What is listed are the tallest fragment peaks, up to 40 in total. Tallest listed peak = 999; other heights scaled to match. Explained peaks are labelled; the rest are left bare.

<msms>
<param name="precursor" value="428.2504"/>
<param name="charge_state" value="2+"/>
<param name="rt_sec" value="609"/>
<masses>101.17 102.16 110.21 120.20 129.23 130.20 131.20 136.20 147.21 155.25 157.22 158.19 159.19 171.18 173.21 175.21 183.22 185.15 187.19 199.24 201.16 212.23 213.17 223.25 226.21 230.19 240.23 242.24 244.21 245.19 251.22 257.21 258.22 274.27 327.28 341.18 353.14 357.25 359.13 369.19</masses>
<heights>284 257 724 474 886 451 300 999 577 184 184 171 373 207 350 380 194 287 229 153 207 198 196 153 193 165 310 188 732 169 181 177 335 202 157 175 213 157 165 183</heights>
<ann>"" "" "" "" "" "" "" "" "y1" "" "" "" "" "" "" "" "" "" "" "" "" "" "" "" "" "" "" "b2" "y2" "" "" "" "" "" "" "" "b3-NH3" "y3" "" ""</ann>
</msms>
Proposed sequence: LQQEIPK
Estimated probability: 90%
PTMs: none | Precursor error: +0.1 ppm | Matched intensity: 15% | Source protein: Uncharacterized protein LOC725681 isoform X1 (LOC725681, A0A7M7GSR0) | Residues: 1107-1113 | Species: Apis mellifera | Observed mass: 854.486 Da | Stretches of unproven order: L1-Q2, Q3-E4

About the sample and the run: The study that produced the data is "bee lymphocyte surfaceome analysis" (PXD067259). Taxonomy: Apis mellifera. Sample details: material: hemocytes; extract: cell-surface tryptic shaving peptides. Proteins were proteolysed with trypsin. The measurements used Orbitrap Exploris 240 as the mass spectrometer and HCD for fragmentation. Expect fragment mass errors of up to 0.5 m/z.